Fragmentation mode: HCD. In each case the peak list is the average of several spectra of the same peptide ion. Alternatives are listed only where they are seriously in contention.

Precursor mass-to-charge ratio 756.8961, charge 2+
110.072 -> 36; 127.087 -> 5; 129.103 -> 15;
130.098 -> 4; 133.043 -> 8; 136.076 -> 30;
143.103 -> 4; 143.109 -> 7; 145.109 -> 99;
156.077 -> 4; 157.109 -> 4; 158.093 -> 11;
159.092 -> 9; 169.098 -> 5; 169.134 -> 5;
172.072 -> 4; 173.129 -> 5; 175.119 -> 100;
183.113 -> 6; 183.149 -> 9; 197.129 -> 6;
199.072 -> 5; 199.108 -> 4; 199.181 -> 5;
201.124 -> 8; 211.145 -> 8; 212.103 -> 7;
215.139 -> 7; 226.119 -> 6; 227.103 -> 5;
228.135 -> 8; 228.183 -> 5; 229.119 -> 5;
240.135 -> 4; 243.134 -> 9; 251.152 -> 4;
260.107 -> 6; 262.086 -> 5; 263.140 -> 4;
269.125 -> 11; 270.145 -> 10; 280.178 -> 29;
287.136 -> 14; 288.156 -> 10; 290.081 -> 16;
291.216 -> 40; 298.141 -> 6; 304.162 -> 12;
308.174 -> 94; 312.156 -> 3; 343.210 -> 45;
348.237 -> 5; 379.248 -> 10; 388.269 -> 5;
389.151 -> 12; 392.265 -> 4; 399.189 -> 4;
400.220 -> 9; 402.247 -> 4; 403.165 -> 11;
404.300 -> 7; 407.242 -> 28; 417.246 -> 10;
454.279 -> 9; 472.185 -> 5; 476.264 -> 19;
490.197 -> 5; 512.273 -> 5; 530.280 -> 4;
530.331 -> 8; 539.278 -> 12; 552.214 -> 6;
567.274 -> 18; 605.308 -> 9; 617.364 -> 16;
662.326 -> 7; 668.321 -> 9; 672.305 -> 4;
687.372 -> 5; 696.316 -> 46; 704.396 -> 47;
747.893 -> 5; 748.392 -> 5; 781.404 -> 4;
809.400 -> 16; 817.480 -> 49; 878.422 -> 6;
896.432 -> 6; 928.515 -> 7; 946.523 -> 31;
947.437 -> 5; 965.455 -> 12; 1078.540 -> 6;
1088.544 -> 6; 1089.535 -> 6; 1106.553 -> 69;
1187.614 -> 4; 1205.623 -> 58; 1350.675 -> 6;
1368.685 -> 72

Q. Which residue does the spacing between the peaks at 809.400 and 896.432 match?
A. For a gap of 87.032, the match is serine (S), with residue mass 87.032.

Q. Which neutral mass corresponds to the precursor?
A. Computed: 1511.778 Da. Method: (m/z − 1.00728) × 2.

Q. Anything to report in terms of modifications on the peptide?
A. Yes. Modification(s): an iTRAQ 4-plex tag on the N-terminus and carbamidomethylation on C3.

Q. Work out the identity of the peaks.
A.
175.119: y1+
304.162: y2+
417.246: y3+
530.331: y4+
617.364: y5+
704.396: y6+
817.480: y7+
946.523: y8+
1106.553: y9+
1205.623: y10+
308.174: b1+
407.242: b2+
567.274: b3+
696.316: b4+
809.400: b5+
896.432: b6+
157.109: y1-H2O+
158.093: y1-NH3+
287.136: y2-NH3+
400.220: y3-NH3+
687.372: y6-NH3+
928.515: y8-H2O+
1088.544: y9-H2O+
1089.535: y9-NH3+
1187.614: y10-H2O+
878.422: b6-H2O+
965.455: b7-H2O+
1078.540: b8-H2O+
280.178: a1+
379.248: a2+
539.278: a3+
668.321: a4+
781.404: a5+
747.893: parent-H2O++
748.392: parent-NH3++
173.129: internal IS-CO
183.113: internal IS-H2O
201.124: internal IS
215.139: internal EI-CO
243.134: internal EI
260.107: internal VC[Carbamidomethyl]
262.086: internal C[Carbamidomethyl]E-CO
270.145: internal ISS-H2O
288.156: internal ISS
290.081: internal C[Carbamidomethyl]E
389.151: internal VC[Carbamidomethyl]E
403.165: internal C[Carbamidomethyl]EI
490.197: internal C[Carbamidomethyl]EIS
133.043: immonium C(cam)
136.076: immonium Y
145.109: whole tag

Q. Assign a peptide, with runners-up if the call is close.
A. {"[iTRAQ4plex]-YVC[Carbamidomethyl]EISSLIER": 0.99}

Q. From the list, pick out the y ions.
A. y1, y2, y3, y4, y5, y6, y7, y8, y9 and y10.

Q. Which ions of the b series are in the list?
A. b1, b2, b3, b4, b5 and b6.

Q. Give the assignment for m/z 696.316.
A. The peak at m/z 696.316 is assigned to b4+, which represents the first 4 residues (YVCE), charge 1+.